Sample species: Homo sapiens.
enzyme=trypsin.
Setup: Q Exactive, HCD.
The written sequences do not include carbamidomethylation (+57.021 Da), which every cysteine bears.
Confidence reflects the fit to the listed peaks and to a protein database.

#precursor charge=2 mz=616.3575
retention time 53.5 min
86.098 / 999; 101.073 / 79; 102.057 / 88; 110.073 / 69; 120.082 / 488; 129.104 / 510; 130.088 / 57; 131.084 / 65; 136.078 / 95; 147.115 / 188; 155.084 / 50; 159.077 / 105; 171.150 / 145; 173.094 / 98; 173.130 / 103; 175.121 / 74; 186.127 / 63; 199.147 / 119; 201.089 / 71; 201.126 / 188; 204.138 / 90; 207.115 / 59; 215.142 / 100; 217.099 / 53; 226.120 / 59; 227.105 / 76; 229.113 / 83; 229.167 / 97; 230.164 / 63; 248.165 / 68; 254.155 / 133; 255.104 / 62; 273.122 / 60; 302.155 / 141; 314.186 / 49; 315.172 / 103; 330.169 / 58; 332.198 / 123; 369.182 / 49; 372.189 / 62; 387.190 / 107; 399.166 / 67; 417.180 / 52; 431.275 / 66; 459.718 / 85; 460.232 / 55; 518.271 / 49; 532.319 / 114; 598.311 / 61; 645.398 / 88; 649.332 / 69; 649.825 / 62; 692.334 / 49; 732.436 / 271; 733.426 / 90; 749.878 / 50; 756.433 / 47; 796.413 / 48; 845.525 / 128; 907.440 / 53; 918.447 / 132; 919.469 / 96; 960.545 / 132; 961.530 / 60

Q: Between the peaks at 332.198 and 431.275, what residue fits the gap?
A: Delta = 99.077; match: valine (V) (residue mass 99.068).

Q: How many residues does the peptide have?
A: 12 amino acid residues.

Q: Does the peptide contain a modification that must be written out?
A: No, none to report.

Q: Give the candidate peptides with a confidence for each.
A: GTLDLSLTVQGK (almost certain)

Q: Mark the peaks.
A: 86.098 immonium L/I; 101.073 immonium Q; 129.104 y1-H2O; 130.088 y1-NH3; 131.084 a2; 147.115 y1; 159.077 b2; 186.127 y2-H2O; 204.138 y2; 254.155 b3-H2O; 314.186 y3-H2O; 315.172 y3-NH3; 330.169 internal TLD; 332.198 y3; 369.182 b4-H2O; 387.190 b4; 431.275 y4; 532.319 y5; 645.398 y6; 732.436 y7; 845.525 y8; 960.545 y9

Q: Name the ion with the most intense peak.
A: Identity of m/z 86.098: immonium L/I - the immonium ion of leucine or isoleucine.

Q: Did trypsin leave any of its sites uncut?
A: Count: 0.

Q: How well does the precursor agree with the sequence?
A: That is an error of +15.0 ppm, since the calculated m/z is 616.3483.